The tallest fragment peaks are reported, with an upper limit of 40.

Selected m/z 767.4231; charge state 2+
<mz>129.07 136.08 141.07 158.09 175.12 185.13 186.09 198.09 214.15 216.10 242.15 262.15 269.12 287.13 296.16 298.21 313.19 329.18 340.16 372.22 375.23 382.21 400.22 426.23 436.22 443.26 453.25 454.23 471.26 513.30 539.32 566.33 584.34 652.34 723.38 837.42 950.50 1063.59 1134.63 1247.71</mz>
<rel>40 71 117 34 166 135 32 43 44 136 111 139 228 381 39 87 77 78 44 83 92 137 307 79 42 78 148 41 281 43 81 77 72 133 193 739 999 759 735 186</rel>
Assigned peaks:
y1 175.12
y2 262.15
y3 375.23
y5 652.34
y6 723.38
y7 837.42
y8 950.50
y9 1063.59
y10 1134.63
y11 1247.71
b3 287.13
b4 400.22
b5 471.26
b6 584.34
y1-17 158.09
b2-18 141.07
b3-18 269.12
b4-18 382.21
b5-18 453.25
b5-17 454.23
b6-18 566.33
a4 372.22
a5 443.26
int(LA) 185.13
int(NA) 186.09
int(SQ-18) 198.09
int(QL-28) 214.15
int(SQ) 216.10
int(QL) 242.15
int(LAI) 298.21
int(QLA) 313.19
int(SQL) 329.18
imm. Y 136.08
Peptide candidates:
#1 ASQLAILNANYISR (confidence 0.99)
Elemental formula: C67H112N20O21 | Theoretical neutral mass: 1532.8311 Da | Explained intensity: 95% | Cleavages seen: 10 of 13 | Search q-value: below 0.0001 | Measured neutral mass: 1532.832 Da

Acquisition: Protease: trypsin. Instrument of acquisition: Q Exactive.